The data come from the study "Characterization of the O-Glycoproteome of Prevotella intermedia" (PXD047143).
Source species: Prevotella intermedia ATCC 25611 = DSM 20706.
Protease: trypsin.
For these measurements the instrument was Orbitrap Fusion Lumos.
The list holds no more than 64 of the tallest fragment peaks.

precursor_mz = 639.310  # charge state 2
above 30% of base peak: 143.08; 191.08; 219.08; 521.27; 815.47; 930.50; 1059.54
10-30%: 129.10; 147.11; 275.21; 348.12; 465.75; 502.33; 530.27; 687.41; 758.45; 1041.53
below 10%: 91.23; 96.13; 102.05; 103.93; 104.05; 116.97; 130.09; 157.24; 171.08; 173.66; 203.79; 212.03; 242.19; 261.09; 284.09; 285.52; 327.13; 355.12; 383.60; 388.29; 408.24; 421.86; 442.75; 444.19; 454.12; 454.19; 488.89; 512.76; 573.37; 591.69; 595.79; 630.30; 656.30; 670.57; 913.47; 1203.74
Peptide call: SMEN[+0.9840]GANANLKK, 99%
Molecular formula: C51H88N16O20S
Source protein: Flagellar motor protein MotA (CTI16_01985, A0AAJ3VBR5)
Taxon: Prevotella intermedia
Residues the ladder does not order: none
Labelled peaks: a2 = 191.08 | y9 = 930.50 | y10 = 1059.54 | b2 = 219.08 | y10-H2O 2+ = 521.27 | y8 = 815.47 | y10-H2O = 1041.53 | y1-H2O = 129.10 | y1 = 147.11 | y9 2+ = 465.75 | y2 = 275.21 | y10 2+ = 530.27 | y6 = 687.41 | y7 = 758.45 | b3 = 348.12 | y4 = 502.33 | y8 2+ = 408.24 | y11 2+ = 595.79 | y5 = 573.37 | internal ME = 261.09 | y9-NH3 = 913.47 | y1-NH3 = 130.09 | p-H2O 2+ = 630.30 | y3 = 388.29 | immonium E = 102.05 | internal LK = 242.19 | immonium M = 104.05